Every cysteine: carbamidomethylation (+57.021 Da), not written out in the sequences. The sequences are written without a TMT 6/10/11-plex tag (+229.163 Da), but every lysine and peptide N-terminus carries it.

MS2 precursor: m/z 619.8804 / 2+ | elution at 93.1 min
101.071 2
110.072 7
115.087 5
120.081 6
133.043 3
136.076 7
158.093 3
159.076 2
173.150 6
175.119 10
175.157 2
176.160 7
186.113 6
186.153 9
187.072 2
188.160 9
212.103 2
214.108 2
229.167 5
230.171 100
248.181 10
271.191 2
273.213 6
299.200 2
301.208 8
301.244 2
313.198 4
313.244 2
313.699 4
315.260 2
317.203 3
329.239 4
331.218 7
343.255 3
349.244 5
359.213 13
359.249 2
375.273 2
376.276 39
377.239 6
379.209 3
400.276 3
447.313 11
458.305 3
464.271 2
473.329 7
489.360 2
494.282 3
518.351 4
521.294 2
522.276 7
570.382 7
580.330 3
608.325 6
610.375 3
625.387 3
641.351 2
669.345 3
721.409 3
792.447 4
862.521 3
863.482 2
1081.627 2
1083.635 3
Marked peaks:
| m/z | ion |
|---|---|
| 376.276 | y(1) |
| 447.313 | y(2) |
| 518.351 | y(3) |
| 862.521 | y(7) |
| 377.239 | b(1) |
| 464.271 | b(2) |
| 521.294 | b(3) |
| 608.325 | b(4) |
| 721.409 | b(5) |
| 792.447 | b(6) |
| 863.482 | b(7) |
| 359.249 | y(1)-NH3 |
| 349.244 | a(1) |
| 580.330 | a(4) |
| 120.081 | immonium F |
| 230.171 | whole tag |
ID: FSGSLAAK 0.99
PTMs: only the fixed ones
Molecular formula: C51[13C]8H97N11[15N]2O15
Theoretical neutral mass: 1237.7436 Da
Share of listed intensity explained: 48%
Backbone bonds with an ion: 7 of 7
Order not shown by the fragments: none

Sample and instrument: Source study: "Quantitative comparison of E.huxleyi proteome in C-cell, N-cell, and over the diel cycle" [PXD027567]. Sample organism: Emiliania huxleyi. Enzymatic digestion was performed using trypsin. For these measurements the instrument was Q Exactive HF and fragmentation was done by HCD.